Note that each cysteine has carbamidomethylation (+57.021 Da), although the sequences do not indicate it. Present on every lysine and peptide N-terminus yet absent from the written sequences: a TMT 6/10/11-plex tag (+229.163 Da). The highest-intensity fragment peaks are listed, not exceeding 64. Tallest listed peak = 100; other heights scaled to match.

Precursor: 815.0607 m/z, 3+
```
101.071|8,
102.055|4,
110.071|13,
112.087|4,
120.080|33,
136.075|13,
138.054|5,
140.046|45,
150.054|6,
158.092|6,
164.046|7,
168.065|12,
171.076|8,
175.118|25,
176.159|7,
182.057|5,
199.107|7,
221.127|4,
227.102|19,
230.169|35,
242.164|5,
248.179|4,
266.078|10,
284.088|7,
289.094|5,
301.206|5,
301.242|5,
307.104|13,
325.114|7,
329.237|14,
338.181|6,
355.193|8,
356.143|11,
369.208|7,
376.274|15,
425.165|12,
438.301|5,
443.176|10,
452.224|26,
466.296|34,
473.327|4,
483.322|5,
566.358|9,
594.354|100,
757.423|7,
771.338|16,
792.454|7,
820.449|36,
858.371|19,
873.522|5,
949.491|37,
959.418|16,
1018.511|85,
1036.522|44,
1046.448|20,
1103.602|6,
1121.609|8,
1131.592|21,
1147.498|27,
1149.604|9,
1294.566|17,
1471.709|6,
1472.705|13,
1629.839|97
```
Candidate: VHQPEESLFTSTSGFDNYR
Posterior probability: 0.99
Modifications: only the fixed ones; Molecular formula: C105[13C]4H160N27[15N]O36; Calculated monoisotopic mass: 2442.1655 Da; Precursor mass error: -2.1 ppm; Share of listed intensity explained: 69%; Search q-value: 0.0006; Protein: O-acyltransferase (NEMVEDRAFT_v1g239390, A7RML0); Taxon: Nematostella vectensis; Neutral mass: 2442.160 Da; Order taken from the database: P4-E5, G14-D16
Matched peaks: b3 = 594.354; b7-H2O = 1018.511; b7 = 1036.522; b6 = 949.491; b5 = 820.449; intact tag = 230.169; b2 = 466.296; imm(F) = 120.080; y10 = 1147.498; y3 = 452.224; y1 = 175.118; b8-H2O = 1131.592; y9 = 1046.448; y7 = 858.371; PE internal = 227.102; y11 = 1294.566; y8 = 959.418; y6 = 771.338; b1 = 329.237; imm(Y) = 136.075; imm(H) = 110.071; PEE internal = 356.143; PEES internal = 443.176; b8 = 1149.604; a3 = 566.358; imm(Q) = 101.071; a8 = 1121.609; PE-CO internal = 199.107; a5 = 792.454; y1-NH3 = 158.092; y2 = 338.181; a2 = 438.301; a1 = 301.242; imm(E) = 102.055; imm(R-NH3) = 112.087

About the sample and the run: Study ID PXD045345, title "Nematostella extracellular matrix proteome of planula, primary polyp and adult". Origin (species): Nematostella vectensis. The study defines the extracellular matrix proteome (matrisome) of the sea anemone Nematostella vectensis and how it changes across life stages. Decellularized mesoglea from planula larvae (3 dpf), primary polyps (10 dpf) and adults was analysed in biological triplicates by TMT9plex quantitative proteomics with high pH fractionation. Digested with trypsin. Source instrument: Q Exactive.